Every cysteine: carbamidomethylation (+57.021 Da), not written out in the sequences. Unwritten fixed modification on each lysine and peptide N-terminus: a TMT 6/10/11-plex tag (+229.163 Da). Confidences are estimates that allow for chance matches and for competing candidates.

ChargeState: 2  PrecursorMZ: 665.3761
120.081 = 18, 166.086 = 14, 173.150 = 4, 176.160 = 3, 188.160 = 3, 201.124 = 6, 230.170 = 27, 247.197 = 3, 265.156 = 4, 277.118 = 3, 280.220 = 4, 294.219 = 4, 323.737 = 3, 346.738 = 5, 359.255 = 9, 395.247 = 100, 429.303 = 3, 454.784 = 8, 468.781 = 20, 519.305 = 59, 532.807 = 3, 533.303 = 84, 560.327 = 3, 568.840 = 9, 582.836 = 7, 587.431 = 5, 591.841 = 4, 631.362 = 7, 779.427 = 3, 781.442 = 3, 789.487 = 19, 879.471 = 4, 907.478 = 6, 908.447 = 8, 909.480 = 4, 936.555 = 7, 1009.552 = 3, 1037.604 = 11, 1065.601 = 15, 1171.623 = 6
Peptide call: KSDFEVF
Confidence: 0.98
Modifications: only the fixed ones | Chemical formula: C57[13C]8H98N10[15N]2O17 | Precursor mass error: -0.4 ppm | Intensity explained: 45% | Protein match: 5'-AMP-activated protein kinase subunit beta-2 (PRKAB2, O43741) | Residues: 157-163 | Taxon: Homo sapiens | Precursor neutral mass: 1328.738 Da | Residues whose order the peaks leave open: S2-D3
Explained peaks: 166.09 (y1+), 265.16 (y2+), 587.43 (b1+), 789.49 (b3+), 936.56 (b4+), 468.78 (b4++), 1065.60 (b5+), 533.30 (b5++), 582.84 (b6++), 1037.60 (a5+), 120.08 (imm(F)), 230.17 (intact tag)

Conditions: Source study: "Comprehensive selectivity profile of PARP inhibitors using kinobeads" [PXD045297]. This sample is of Homo sapiens origin. Experimental condition: material: lysate mix of HEK293, K-562, HepG2 cells and placenta; method: kinobeads pull-down, TMT labelled. Proteins were digested with trypsin.